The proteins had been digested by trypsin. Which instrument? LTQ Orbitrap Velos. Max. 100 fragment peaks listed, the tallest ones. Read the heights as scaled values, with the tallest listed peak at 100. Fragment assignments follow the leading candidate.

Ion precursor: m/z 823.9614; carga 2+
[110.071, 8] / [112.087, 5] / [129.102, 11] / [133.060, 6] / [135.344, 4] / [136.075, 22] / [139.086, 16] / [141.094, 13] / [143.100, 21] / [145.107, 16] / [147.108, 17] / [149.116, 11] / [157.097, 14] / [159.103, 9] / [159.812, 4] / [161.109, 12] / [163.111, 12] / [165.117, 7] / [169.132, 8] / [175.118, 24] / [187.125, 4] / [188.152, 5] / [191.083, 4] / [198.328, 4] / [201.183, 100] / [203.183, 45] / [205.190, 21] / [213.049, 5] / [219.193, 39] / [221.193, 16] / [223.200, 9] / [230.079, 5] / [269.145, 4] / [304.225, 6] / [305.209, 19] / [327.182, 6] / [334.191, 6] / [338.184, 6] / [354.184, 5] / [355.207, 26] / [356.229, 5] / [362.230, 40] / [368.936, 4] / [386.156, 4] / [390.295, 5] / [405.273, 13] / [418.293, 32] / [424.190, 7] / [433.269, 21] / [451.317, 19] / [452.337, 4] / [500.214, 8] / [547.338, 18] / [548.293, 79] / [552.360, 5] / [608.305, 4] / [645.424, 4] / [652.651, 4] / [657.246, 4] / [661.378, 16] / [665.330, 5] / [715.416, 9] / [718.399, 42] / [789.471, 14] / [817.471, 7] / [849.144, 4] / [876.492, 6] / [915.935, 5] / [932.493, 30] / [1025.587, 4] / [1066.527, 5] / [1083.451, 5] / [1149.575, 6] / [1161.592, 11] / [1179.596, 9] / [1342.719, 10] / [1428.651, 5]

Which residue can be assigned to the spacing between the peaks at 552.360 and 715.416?
Gap: 163.056 | Match: tyrosine (Y) | Residue mass: 163.063

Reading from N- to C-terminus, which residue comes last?
K, that is, lysine.

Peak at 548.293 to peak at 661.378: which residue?
Between the peaks lies a gap of 113.085, matching leucine or isoleucine (L/I), for which the residue mass is 113.084.

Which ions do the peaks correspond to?
- 451.317: y1 +K(+304.21)
- 552.360: y2 +T
- 715.416: y3 +Y
- 362.230: b1 +(+304.21)-G
- 433.269: b2 +A
- 548.293: b3 +D
- 661.378: b4 +L
- 718.399: b5 +G
- 817.471: b6 +V
- 932.493: b7 +D
- 405.273: a2
- 789.471: a6
- 136.075: Imm-Y
- 305.209: intact tag

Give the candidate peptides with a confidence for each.
#1 (+304.21)-GADLGVDYTK(+304.21) (0.99)

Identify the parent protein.
Uncharacterized protein (PHATRDRAFT_50236, B7GDE6), residues 96 to 105.

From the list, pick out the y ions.
y1, y2 and y3.